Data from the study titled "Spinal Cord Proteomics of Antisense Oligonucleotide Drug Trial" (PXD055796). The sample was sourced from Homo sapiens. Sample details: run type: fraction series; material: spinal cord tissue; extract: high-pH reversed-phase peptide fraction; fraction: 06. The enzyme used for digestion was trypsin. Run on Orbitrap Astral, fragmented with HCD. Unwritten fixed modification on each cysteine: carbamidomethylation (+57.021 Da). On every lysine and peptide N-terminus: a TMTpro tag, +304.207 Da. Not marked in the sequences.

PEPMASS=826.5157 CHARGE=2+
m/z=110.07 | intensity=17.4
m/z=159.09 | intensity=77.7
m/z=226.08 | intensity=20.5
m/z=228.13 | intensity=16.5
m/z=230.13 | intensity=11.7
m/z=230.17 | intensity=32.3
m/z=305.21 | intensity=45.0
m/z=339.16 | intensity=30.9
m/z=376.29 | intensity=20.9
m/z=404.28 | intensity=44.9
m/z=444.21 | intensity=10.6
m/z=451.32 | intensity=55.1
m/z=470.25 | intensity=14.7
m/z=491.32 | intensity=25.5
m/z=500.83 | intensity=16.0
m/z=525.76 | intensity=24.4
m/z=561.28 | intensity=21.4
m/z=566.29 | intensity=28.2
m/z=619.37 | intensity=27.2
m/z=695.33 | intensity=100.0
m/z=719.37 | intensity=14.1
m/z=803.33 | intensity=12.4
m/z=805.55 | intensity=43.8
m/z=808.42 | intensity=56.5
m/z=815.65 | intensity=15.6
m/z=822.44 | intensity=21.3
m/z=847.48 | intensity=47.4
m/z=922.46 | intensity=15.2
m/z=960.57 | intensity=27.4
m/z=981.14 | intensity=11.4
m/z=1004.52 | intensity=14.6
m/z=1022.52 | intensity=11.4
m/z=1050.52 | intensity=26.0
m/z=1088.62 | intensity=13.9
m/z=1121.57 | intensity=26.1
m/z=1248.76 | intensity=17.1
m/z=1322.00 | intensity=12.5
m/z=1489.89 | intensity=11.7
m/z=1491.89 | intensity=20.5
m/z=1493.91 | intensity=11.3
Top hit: VSQLDIQIK [secure, 99%]
PTMs: only the fixed ones
Calculated monoisotopic mass: 1651.0166 Da
Error: +0.2 ppm
Intensity explained: 34%
Bond coverage: 7 of 8
From protein: Early endosome antigen 1 (EEA1, Q15075)
Location: 637-645
Precursor neutral mass: 1651.017 Da
Residues whose order the peaks leave open: L4-D5
Peak annotations:
451.32	y1
847.48	b5
305.21	tag ion
404.28	b1
805.55	y4
960.57	b6
619.37	b3
491.32	b2
376.29	a1
1088.62	b7
444.21	int. SQLD